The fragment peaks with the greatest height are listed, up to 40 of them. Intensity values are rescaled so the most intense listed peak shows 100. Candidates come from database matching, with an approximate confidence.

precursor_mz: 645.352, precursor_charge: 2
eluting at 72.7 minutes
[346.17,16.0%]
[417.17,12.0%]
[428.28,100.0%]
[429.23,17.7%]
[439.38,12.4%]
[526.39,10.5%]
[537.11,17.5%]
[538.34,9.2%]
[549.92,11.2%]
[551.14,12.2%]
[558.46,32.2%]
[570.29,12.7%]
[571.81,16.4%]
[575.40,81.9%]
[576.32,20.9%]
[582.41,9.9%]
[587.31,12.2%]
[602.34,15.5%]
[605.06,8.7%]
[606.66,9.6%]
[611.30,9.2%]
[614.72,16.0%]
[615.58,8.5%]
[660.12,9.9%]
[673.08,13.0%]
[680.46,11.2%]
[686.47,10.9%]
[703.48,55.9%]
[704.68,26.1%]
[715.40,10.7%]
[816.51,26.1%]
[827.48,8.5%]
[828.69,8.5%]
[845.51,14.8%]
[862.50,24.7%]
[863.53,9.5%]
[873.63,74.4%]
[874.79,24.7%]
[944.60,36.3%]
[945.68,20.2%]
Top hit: SSK[Carbamyl]AGLQFPVGR (0.85)
Chemical formula: C56H92N18O17
Calculated mass: 1288.6888 Da
Matched intensity: 73%
Bond coverage: 6 of 11
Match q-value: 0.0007
Measured neutral mass: 1288.689 Da
Stretches of unproven order: S1-K3, P9-R12
Fragment matches:
428.28	y4
575.40	y5
703.48	y6
816.51	y7
873.63	y8
944.60	y9
346.17	b3
417.17	b4
587.31	b6
715.40	b7
862.50	b8
570.29	b6-NH3
845.51	b8-NH3
558.46	y10++ or b11++
429.23	y4 isotope
576.32	y5 isotope
704.68	y6 isotope
863.53	b8 isotope
874.79	y8 isotope
945.68	y9 isotope

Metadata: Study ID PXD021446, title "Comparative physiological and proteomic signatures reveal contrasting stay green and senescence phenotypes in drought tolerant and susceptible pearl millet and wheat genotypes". The study covers Triticum aestivum and [Pennisetum] glaucum subsp. monodii. Proteins were digested with trypsin. Setup: LTQ Orbitrap Elite, CID. Expect fragment mass errors of up to 0.5 m/z.